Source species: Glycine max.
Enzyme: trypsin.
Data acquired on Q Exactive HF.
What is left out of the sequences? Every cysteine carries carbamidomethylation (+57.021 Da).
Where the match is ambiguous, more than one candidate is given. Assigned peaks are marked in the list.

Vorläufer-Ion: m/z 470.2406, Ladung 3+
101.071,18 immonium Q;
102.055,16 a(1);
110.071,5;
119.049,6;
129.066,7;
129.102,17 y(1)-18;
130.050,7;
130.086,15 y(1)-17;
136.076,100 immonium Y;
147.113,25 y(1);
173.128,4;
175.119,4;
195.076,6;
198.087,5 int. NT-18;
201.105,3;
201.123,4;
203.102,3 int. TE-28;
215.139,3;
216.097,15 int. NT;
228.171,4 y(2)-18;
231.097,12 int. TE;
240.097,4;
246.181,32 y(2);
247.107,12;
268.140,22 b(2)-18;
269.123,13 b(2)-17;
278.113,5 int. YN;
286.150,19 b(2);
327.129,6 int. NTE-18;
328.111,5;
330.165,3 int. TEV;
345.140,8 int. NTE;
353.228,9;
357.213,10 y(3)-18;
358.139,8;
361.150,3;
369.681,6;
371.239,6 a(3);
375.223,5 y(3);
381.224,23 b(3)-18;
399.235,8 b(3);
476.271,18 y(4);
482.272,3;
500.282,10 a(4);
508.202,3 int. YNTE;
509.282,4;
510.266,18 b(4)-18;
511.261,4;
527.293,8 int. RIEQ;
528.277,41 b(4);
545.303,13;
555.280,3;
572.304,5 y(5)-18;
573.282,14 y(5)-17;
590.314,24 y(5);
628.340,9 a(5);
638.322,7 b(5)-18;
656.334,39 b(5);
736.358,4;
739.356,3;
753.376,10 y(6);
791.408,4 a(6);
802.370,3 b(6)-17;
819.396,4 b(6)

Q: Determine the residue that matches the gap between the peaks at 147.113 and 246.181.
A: They sit 99.068 apart, and that matches valine (V) (residue mass 99.068).

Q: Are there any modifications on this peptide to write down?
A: Nope.

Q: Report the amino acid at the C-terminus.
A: K, that is, lysine.

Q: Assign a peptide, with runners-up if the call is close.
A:
#1 ERIEQYNTEVK - confident

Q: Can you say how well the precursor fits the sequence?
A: The mass error is +0.4 ppm, as the calculated m/z is 470.2404.

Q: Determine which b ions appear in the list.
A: b2, b3, b4, b5 and b6.

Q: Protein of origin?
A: ATP synthase subunit alpha, chloroplastic (atpA, Q2PMS8), residues 15 to 25; it is shared, with other genes numbering 1.

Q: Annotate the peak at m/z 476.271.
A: The peak at m/z 476.271 belongs to y(4), i.e. the last 4 residues (TEVK), charge 1+.